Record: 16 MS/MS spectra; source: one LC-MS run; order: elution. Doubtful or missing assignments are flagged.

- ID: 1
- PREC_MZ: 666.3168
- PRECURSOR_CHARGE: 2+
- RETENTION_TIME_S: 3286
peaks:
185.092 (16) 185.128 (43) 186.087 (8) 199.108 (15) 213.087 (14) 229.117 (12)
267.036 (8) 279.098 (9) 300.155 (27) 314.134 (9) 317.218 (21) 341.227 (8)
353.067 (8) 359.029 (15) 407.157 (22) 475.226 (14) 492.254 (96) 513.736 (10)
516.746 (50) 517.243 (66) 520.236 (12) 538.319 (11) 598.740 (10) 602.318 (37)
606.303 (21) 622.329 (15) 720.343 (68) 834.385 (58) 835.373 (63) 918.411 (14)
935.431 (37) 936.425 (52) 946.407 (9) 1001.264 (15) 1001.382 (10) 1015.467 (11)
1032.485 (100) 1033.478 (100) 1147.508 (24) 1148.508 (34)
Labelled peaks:
y_4	492.25
y_5 +N	606.30
y_6 +N	720.34
y_7 +N	834.39
y_8 +T	935.43
y_9 +P	1032.49
y_9^2+	516.75
y_10 +D	1147.51
b_2 +AL	185.13
b_3 +D	300.16
y_4-NH3	475.23
y_8-NH3	918.41
y_9-NH3	1015.47
internal DP-CO	185.09
internal PT	199.11
internal DP	213.09
internal LD	229.12
internal DPT	314.13
y_10 isotope	1148.51
Proposed sequence: ALDPTNNNPGYR [90%]
Chemical formula: C56H86N18O20
Explained intensity: 57%
Neutral mass: 1330.619 Da

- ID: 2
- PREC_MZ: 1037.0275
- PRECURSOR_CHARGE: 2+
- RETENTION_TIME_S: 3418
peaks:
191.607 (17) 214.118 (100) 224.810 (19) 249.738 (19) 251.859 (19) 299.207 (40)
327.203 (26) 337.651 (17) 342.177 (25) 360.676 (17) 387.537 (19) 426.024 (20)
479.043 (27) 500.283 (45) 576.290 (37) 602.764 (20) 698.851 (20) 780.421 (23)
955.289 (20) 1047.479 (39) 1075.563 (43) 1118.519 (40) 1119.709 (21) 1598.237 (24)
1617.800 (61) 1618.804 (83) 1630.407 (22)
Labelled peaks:
y_4	500.28
y_10	1075.56
y_16	1617.80
b_3 +AAA	214.12
b_4 +I	327.20
a_4	299.21
internal PQAAHA	576.29
y_16 isotope	1618.80
Proposed sequence: AAAIQPSAESAPQAAHAPQQK as its M+1 isotope [90%]
Chemical formula: C88H142N28O30
Explained intensity: 50%
Neutral mass: 2072.040 Da (M+1 peak)

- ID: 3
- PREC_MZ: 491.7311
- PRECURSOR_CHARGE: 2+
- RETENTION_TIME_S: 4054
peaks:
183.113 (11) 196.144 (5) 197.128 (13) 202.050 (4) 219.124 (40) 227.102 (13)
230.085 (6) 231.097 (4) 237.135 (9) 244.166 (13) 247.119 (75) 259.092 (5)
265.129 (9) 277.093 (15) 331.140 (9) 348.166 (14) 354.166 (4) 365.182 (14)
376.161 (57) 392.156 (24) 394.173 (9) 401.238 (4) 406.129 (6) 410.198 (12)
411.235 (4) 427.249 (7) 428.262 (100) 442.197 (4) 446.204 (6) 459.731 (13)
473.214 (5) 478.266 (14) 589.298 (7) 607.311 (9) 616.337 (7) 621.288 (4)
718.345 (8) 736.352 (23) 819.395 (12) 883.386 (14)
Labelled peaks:
y_2 +W[Dioxidation]K	365.18
y_3 +L	478.27
y_4 +E	607.31
y_5 +E	736.35
y_6 +M[Oxidation]	883.39
y_6^2+	442.20
y_4-H2O	589.30
y_5-H2O	718.35
y_6-CH4SO^2+	410.20
b_2-CH4SO	183.11
precursor-CH4SO^2+	459.73
Proposed sequence: VM[Oxidation]EELW[Dioxidation]K [90%]
Chemical formula: C43H67N9O15S
Explained intensity: 21%
Neutral mass: 981.448 Da

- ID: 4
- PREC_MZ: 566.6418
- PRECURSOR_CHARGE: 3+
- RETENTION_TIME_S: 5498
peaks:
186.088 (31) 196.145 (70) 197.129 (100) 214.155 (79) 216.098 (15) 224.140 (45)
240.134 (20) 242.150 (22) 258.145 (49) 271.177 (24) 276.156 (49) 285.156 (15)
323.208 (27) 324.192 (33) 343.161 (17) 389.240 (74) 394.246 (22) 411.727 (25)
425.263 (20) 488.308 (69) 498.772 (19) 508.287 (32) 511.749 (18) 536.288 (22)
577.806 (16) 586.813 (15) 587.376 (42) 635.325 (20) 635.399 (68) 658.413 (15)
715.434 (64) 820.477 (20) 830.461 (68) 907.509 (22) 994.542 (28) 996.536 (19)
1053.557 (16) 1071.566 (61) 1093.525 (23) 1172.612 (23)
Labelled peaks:
y_2 +EK	276.16
y_3 +L	389.24
y_4 +V	488.31
y_5 +V	587.38
y_6 +A	658.41
y_7 +G	715.43
y_8 +D	830.46
y_11 +GT[Dehydrated]T	1071.57
y_11^2+	536.29
y_12 +T	1172.61
y_12^2+	586.81
b_2 +QI	242.15
y_2-H2O	258.15
y_10-H2O	996.54
y_10-H2O^2+	498.77
y_11-H2O	1053.56
y_12-H2O^2+	577.81
y_13-NH3^2+	635.33
b_2-H2O	224.14
b_3-H2O	323.21
b_3-NH3	324.19
b_4-H2O	394.25
b_5-H2O	508.29
b_12-H2O	1093.53
a_2	214.16
internal AN	186.09
internal NT	216.10
internal VAN	285.16
internal TGT[Dehydrated]T	343.16
Proposed sequence: QIVANTGT[Dehydrated]TDGAVVLEK [50%]; QIVANTGTT[Dehydrated]DGAVVLEK [40%]
Neutral mass: 1696.904 Da

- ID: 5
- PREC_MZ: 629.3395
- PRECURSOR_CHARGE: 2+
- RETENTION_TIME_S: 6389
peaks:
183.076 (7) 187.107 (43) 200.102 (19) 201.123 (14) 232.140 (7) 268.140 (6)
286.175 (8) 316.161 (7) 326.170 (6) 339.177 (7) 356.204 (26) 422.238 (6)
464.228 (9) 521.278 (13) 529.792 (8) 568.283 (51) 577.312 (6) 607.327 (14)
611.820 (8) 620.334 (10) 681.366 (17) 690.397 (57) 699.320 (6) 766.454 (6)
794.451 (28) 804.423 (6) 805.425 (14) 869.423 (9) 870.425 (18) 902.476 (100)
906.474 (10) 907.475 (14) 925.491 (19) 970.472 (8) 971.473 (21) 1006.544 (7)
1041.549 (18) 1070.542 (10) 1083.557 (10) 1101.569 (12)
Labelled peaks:
y_2 +GR	232.14
y_4 +MT	464.23
y_5 +I	577.31
y_6 +L	690.40
y_7 +D	805.43
y_8 +P	902.48
y_9^2+ +R	529.79
b_2 +AQ	200.10
b_3 +R	356.20
b_5 +PD	568.28
b_6 +L	681.37
b_7 +I	794.45
b_8 +M	925.49
b_10 +TG	1083.56
y_3-NH3	316.16
y_9-NH3	1041.55
y_9-NH3^2+	521.28
b_2-NH3	183.08
b_3-NH3	339.18
b_8-H2O	907.48
a_7	766.45
precursor-H2O^2+	620.33
internal PDL	326.17
Proposed sequence: AQRPDLIMTGR [99%]
Chemical formula: C52H92N18O16S
Explained intensity: 69%
Neutral mass: 1256.664 Da

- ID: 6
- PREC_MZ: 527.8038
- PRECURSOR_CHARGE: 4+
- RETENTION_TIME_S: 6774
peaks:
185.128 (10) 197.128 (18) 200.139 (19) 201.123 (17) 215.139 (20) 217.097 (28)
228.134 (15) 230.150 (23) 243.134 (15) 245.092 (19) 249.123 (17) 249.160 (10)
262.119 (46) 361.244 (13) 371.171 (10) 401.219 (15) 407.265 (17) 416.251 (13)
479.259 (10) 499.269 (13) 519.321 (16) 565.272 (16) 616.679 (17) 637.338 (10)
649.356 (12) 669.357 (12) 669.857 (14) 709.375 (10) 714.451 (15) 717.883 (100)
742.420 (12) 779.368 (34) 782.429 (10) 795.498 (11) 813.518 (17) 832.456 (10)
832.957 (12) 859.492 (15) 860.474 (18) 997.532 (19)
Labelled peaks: nothing assigned
Proposed sequence: unidentified
Neutral mass: 2107.186 Da

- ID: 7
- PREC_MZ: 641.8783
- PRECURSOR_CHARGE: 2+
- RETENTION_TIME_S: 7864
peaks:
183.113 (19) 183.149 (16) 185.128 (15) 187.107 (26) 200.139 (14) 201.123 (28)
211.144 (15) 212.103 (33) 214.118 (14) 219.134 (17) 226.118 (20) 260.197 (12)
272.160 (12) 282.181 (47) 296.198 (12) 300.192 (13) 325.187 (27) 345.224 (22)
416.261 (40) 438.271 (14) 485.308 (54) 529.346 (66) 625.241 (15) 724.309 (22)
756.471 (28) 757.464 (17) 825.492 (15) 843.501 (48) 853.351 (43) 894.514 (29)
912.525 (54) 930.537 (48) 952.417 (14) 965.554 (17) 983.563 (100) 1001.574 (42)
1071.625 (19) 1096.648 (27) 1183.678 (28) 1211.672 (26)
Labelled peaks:
y_3 +GIR	345.22
y_4 +A	416.26
y_5 +L	529.35
y_7 +NI	756.47
y_8 +S	843.50
y_9 +S[Dehydrated]	912.53
y_10 +A	983.56
y_11 +L	1096.65
y_12 +S	1183.68
b_2 +VS	187.11
b_3 +L	300.19
y_8-H2O	825.49
y_9-H2O	894.51
y_10-H2O	965.55
b_3-H2O	282.18
internal SL-H2O	183.11
internal LA	185.13
internal SL	201.12
internal SLA	272.16
Proposed sequence: VSLAS[Dehydrated]SNILAGIR [70%]; VSLASS[Dehydrated]NILAGIR [15%]
Neutral mass: 1281.742 Da

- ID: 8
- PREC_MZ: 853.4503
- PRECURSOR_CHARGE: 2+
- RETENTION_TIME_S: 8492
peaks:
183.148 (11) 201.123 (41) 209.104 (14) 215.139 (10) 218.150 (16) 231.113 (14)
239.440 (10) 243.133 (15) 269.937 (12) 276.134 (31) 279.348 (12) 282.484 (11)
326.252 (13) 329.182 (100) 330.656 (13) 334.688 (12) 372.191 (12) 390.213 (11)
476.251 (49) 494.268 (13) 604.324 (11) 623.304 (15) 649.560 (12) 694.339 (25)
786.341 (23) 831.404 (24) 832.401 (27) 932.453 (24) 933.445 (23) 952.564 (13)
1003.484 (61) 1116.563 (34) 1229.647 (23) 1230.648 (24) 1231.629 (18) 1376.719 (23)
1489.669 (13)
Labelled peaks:
y_2 +AK	218.15
y_5 +EEF	623.30
y_6 +A	694.34
y_7 +H	831.40
y_8 +T	932.45
y_9 +A	1003.48
y_10 +I	1116.56
y_11 +L	1229.65
y_12 +F	1376.72
b_2 +SI	201.12
b_3 +Q	329.18
b_4 +F	476.25
internal HA	209.10
internal QF	276.13
y_7 isotope	832.40
y_11 isotope	1230.65
Proposed sequence: SIQFLIATHAEEFAK as its M+1 isotope [99%]
Chemical formula: C79H121N19O23
Explained intensity: 65%
Neutral mass: 1704.886 Da (M+1 peak)

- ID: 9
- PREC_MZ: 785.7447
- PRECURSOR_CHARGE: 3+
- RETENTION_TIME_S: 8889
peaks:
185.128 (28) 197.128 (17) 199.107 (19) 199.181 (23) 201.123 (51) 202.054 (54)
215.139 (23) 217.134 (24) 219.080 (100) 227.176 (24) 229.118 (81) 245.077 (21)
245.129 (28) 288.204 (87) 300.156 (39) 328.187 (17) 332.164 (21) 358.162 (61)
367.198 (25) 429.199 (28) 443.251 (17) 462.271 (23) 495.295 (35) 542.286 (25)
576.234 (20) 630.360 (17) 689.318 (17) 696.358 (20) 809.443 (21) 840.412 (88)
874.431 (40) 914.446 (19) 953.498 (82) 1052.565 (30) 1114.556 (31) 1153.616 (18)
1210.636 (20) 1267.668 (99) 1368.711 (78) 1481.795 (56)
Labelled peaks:
y_3 +GYK	367.20
y_4 +K	495.30
y_7 +SEE	840.41
y_8 +I	953.50
y_9 +V	1052.57
y_10 +T	1153.62
y_11 +G	1210.64
y_12 +G	1267.67
y_13 +T	1368.71
y_14 +L	1481.80
b_2 +AM[Oxidation]	219.08
b_3 +L	332.16
b_5 +ED	576.23
b_6 +I	689.32
b_7-CH4SO	696.36
b_8-CH4SO	809.44
internal IA	185.13
internal LT-H2O	197.13
internal IL-CO	199.18
internal TV	201.12
internal LT	215.14
internal IL	227.18
internal DI	229.12
internal ED	245.08
internal DIA	300.16
internal LED	358.16
internal EDIA	429.20
Proposed sequence: AM[Oxidation]LEDIAILTGGTVISEEKGYK as its M+1 isotope [99%]
Chemical formula: C103H172N24O36S
Explained intensity: 74%
Neutral mass: 2354.212 Da (M+1 peak)

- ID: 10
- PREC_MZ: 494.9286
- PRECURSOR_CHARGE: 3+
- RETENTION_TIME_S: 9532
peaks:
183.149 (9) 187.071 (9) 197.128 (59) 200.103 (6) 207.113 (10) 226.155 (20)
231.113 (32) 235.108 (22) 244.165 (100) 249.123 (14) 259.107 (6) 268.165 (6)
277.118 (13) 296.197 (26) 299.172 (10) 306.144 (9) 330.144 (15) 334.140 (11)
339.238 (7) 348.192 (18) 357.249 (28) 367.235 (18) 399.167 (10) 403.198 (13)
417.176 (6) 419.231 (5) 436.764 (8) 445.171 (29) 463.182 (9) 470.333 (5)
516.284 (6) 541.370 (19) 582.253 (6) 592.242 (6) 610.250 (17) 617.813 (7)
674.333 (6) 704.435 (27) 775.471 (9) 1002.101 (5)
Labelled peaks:
y_2 +PK	244.17
y_3 +L	357.25
y_4 +I	470.33
y_5 +A	541.37
y_6 +Y	704.44
y_7 +A	775.47
y_8^2+ +P	436.76
b_2 +EF	277.12
b_4 +AD	463.18
b_5 +F	610.25
y_2-H2O	226.16
y_3-H2O	339.24
b_2-H2O	259.11
b_3-H2O	330.14
b_4-H2O	445.17
b_5-H2O	592.24
a_2	249.12
a_5	582.25
internal AD	187.07
internal AY-CO	207.11
internal AY	235.11
internal AYA	306.14
internal FAD	334.14
internal YAI	348.19
internal PAYA	403.20
internal AYAI	419.23
internal PAYAI	516.28
Proposed sequence: EFADFPAYAILPK as its M+1 isotope [99%]
Chemical formula: C73H104N14O19
Explained intensity: 69%
Neutral mass: 1481.764 Da (M+1 peak)

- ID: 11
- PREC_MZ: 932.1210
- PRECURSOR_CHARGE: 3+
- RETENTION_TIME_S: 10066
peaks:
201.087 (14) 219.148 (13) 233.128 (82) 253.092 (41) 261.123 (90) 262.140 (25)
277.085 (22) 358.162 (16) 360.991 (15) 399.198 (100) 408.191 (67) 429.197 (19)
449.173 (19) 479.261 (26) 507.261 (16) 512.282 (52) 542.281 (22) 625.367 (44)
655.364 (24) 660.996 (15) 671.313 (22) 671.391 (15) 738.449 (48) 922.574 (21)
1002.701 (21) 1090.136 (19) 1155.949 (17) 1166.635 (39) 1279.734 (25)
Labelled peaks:
y_2 +DK	262.14
y_3 +H	399.20
y_4 +I	512.28
y_5 +L	625.37
y_6 +I	738.45
y_8 +AL	922.57
y_10 +DE	1166.64
y_11 +L	1279.73
b_2 +PY	261.12
b_3 +F	408.19
b_4 +V	507.26
a_2	233.13
a_4	479.26
internal EA	201.09
internal HD	253.09
internal M[Oxidation]E	277.09
internal ELD	358.16
internal AELD	429.20
internal TM[Oxidation]EA	449.17
Proposed sequence: PYFVTNSETM[Oxidation]EAELDEALILIHDK [90%]
Chemical formula: C124H192N28O43S
Explained intensity: 81%
Neutral mass: 2793.341 Da

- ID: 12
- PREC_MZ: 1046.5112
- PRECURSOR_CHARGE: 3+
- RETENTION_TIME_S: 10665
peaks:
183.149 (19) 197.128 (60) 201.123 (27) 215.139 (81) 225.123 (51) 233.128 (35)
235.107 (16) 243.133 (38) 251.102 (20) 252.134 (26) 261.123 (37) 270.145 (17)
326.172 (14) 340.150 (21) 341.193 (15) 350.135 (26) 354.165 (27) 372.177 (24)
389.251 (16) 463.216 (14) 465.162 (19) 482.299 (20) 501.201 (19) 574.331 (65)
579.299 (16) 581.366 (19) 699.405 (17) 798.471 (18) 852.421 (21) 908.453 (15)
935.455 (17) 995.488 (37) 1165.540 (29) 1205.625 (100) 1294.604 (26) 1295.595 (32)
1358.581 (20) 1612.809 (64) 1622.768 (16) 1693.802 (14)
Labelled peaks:
y_3 +HGK	341.19
y_5 +TH	579.30
y_8 +TVE	908.45
y_9 +S	995.49
y_11 +PI	1205.63
y_14 +PYF	1612.81
b_2 +EI	243.13
b_3 +E	372.18
b_2-H2O	225.12
b_3-H2O	354.17
a_2	215.14
internal SL	201.12
internal PY-CO	233.13
internal FS	235.11
internal PY	261.12
internal DIP	326.17
internal DFS	350.14
internal IDFS	463.22
internal DYAD	465.16
Proposed sequence: EIEIDFSLDYADIPYFPISTVETHHGK as its M+1 isotope [90%]
Chemical formula: C145H210N32O46
Explained intensity: 56%
Neutral mass: 3136.512 Da (M+1 peak)

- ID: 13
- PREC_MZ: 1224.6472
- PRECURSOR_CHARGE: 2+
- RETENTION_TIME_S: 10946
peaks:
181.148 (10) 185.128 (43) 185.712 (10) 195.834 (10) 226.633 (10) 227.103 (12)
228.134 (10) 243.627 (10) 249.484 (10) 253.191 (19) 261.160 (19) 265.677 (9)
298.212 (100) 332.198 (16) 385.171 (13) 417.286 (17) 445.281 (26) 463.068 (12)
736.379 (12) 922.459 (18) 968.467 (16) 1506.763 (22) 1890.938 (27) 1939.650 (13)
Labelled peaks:
y_8	922.46
b_2 +AL	185.13
b_3 +L	298.21
b_4 +F	445.28
a_4	417.29
internal LF	261.16
internal PSEA	385.17
Proposed sequence: ALLFIPSEAPMELLYNQGALEK as its M+1 isotope [50%]; ALLFIPSEAPMELLYN[Deamidated]QGALEK [10%]
Neutral mass: 2447.280 Da (M+1 peak)

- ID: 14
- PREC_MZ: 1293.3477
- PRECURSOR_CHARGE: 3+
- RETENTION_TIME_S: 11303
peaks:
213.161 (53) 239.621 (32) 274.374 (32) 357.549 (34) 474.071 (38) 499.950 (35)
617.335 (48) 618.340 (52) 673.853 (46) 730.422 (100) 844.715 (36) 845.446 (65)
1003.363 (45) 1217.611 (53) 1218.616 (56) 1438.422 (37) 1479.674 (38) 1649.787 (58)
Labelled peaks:
y_5	617.34
y_6 +L	730.42
y_7 +D	845.45
y_11	1217.61
y_13 +M[Oxidation]D	1479.67
y_15 +GL	1649.79
b_2 +VL	213.16
y_5 isotope	618.34
y_11 isotope	1218.62
Proposed sequence: VLVIGAGGLGSPAAFYLAAAGVGTIGLM[Oxidation]DGDTVDLSNLQR as its M+2 isotope [60%]
Neutral mass: 3877.021 Da (M+2 peak)

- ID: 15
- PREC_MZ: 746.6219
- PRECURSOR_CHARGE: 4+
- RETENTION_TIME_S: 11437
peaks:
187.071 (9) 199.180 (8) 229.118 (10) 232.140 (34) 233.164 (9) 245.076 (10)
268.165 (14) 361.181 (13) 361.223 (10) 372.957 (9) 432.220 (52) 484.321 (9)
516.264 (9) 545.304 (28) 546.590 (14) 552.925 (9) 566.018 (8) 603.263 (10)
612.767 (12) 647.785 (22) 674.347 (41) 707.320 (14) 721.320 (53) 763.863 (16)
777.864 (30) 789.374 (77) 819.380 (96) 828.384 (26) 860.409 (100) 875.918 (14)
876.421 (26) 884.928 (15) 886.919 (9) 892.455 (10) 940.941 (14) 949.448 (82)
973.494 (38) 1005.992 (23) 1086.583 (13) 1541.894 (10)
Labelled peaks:
y_2 +GR	232.14
y_3 +E	361.18
y_4 +A	432.22
y_5 +L	545.30
y_6 +E	674.35
y_7 +D	789.37
y_8 +A	860.41
y_9 +L	973.49
y_10 +L	1086.58
b_3 +PAV	268.17
b_12^2+	647.79
b_13^2+ +F	721.32
b_14^2+ +L	777.86
b_15^2+ +T	828.38
b_16^2+ +L	884.93
b_17^2+ +E	949.45
b_18^2+ +L	1005.99
b_11-H2O^2+	603.26
b_15-H2O^2+	819.38
b_16-H2O^2+	875.92
b_16-NH3^2+	876.42
b_17-NH3^2+	940.94
internal EG	187.07
internal DE	245.08
Proposed sequence: PAVYHMNEGHSAFLTLELLADELAEGR [99%]
Chemical formula: C132H203N35O42S
Explained intensity: 83%
Neutral mass: 2982.458 Da

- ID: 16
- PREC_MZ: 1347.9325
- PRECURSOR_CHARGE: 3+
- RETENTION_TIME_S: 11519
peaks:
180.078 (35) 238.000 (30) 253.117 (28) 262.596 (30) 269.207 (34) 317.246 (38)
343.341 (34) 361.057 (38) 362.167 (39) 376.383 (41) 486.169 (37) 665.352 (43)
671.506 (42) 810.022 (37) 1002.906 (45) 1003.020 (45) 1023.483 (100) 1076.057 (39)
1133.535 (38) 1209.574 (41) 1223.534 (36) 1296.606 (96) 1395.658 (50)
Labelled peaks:
y_5	665.35
y_8 +GWD	1023.48
y_9 +W	1209.57
y_10 +S	1296.61
y_11 +V	1395.66
Proposed sequence: YGDGPLYAGDYGPDFIYLDDYGFAVSWGWDYDVIR as its M+1 isotope [60%]
Neutral mass: 4040.776 Da (M+1 peak)

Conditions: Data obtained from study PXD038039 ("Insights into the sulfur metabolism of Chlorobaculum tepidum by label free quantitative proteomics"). Sample origin: Chlorobaculum tepidum TLS. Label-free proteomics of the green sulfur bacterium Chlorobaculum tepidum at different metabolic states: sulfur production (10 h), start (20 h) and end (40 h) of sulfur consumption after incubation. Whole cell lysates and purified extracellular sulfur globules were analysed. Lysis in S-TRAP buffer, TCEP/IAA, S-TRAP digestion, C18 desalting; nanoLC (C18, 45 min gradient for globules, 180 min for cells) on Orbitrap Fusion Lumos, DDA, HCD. The sample: material: whole cell lysate; time: 40 hours post incubation. Digestion of the proteins employed trypsin. Note that fragmentation was by HCD.